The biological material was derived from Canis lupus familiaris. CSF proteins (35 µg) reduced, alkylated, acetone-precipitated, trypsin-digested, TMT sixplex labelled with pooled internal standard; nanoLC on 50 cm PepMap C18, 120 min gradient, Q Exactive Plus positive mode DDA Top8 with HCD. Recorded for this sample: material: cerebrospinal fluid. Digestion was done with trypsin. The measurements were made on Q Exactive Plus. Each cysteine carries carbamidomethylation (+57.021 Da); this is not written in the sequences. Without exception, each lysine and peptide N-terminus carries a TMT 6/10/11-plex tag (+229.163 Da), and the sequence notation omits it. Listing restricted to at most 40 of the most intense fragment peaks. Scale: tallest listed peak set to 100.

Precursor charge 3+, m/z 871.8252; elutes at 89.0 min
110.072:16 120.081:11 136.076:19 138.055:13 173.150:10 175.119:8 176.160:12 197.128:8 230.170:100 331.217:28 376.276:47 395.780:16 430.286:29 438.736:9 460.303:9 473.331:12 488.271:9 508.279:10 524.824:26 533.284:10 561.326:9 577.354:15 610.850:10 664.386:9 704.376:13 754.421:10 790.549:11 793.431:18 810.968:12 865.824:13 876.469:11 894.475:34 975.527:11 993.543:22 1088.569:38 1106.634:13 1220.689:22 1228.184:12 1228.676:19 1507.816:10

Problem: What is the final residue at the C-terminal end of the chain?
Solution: Lysine, symbol K.

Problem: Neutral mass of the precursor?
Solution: Applying (m/z − 1.00728) × 3 yields 2612.454 Da.

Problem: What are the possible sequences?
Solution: TVFSETVITSVGDEEGKK
P(correct): 0.99

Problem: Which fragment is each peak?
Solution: 376.276 [y(1)+] | 790.549 [y(3)+] | 395.780 [y(3)++] | 460.303 [y(4)++] | 524.824 [y(5)++] | 1220.689 [y(7)+] | 610.850 [y(7)++] | 754.421 [y(10)++] | 810.968 [y(11)++] | 331.217 [b(1)+] | 430.286 [b(2)+] | 577.354 [b(3)+] | 664.386 [b(4)+] | 793.431 [b(5)+] | 894.475 [b(6)+] | 993.543 [b(7)+] | 1106.634 [b(8)+] | 876.469 [b(6)-H2O+] | 865.824 [prec-H2O+++] | 120.081 [F immonium] | 230.170 [intact tag]

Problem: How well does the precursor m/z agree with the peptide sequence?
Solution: The calculated value is m/z 871.8245, and the resulting error is +0.8 ppm.

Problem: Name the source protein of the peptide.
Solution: Dickkopf-related protein 3 (DKK3, A0A8P0NAE2), residues 187 to 204; it is shared, with other genes numbering 1.

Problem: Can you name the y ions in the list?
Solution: y1, y3, y4, y5, y7, y10 and y11.

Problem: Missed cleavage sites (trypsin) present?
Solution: 1, after K17.